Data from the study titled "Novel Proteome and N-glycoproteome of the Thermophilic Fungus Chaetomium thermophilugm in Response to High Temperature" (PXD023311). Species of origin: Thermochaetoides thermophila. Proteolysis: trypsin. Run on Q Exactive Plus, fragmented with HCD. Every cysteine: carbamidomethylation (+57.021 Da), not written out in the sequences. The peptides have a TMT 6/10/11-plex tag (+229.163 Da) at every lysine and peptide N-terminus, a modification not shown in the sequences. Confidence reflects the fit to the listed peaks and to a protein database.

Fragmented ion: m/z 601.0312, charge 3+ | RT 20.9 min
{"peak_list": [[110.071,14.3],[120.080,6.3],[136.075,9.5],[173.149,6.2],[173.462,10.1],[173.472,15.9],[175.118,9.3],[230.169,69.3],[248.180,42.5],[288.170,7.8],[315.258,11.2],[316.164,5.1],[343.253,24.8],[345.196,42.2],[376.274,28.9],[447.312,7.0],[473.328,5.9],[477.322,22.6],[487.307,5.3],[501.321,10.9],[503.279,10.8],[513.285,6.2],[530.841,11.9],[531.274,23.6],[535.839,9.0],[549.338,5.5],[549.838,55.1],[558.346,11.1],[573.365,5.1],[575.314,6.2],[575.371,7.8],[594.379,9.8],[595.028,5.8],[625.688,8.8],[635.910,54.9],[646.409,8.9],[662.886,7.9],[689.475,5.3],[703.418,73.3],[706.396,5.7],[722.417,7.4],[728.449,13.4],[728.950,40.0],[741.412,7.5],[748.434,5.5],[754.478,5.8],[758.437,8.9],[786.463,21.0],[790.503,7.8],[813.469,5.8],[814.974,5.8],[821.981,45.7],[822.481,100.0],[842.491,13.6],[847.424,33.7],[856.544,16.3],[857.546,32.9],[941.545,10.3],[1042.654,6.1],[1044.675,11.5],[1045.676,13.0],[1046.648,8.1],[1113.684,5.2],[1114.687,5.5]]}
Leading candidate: DWPLKPETK 0.99
Calculated mass: 1800.0754 Da | Precursor mass error: -2.0 ppm | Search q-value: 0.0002 | Species: Chaetomium thermophilum | Observed mass: 1800.072 Da | Order taken from the database: P3-L4, P6-E7
Peak identities:
y1	376.274
y2	477.322
y4	703.418
y5²⁺	530.841
y7²⁺	635.910
y8²⁺	728.950
b1	345.196
b2	531.274
b4	741.412
b5²⁺	549.838
b7²⁺	662.886
y5-H2O	1042.654
a2	503.279
precursor-H2O³⁺	595.028
int WPLK	754.478
tag ion	230.169